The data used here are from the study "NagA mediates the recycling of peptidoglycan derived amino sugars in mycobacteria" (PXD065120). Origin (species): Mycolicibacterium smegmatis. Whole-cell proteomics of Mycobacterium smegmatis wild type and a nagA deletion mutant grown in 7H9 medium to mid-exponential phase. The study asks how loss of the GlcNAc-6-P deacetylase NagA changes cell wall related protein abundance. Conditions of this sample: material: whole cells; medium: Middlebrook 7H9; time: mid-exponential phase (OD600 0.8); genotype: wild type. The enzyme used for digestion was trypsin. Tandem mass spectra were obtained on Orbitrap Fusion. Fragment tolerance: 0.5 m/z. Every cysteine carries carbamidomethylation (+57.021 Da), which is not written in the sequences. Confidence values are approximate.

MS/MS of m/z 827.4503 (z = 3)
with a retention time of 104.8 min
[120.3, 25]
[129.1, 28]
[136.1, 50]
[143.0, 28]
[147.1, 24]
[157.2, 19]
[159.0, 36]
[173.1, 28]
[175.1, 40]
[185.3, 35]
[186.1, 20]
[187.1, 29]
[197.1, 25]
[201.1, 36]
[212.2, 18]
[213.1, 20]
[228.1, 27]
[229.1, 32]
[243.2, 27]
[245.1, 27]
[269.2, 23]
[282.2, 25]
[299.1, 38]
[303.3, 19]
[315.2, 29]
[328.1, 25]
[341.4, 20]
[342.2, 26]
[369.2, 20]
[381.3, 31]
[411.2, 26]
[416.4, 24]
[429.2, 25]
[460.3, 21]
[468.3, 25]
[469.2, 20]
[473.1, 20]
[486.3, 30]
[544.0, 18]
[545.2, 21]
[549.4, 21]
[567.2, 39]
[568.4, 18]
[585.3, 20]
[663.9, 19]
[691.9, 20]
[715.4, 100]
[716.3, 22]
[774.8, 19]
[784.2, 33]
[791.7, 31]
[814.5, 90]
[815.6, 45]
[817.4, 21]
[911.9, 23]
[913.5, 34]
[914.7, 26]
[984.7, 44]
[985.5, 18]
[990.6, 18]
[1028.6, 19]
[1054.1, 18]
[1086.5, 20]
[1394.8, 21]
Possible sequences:
1. VSPLAVQM(ox)IMPNGAAAVVGLELGAR	tentative, 50%
2. VSPLAVQMIM(ox)PNGAAAVVGLELGAR	tentative, 50%
The fragments leave the site open.
From protein: 3-oxoacyl-(Acyl-carrier-protein) synthase 1 KasA (kasA, I7FPP0); Taxon: Mycolicibacterium smegmatis; Observed mass: 2479.329 Da
What each peak is (top candidate):
y1: 175.1
y3: 303.3
y4: 416.4
y5: 545.2
y7: 715.4
y8: 814.5
y9: 913.5
y10: 984.7
y15: 1394.8
b2: 187.1
b5: 468.3
b6: 567.2
b10: 1086.5
b16++: 784.2
b19++: 911.9
y2-H2O: 228.1
y2-NH3: 229.1
b6-H2O: 549.4
a2: 159.0
a4: 369.2
b6 13C: 568.4
y7 13C: 716.3
y8 13C: 815.6
y10 13C: 985.5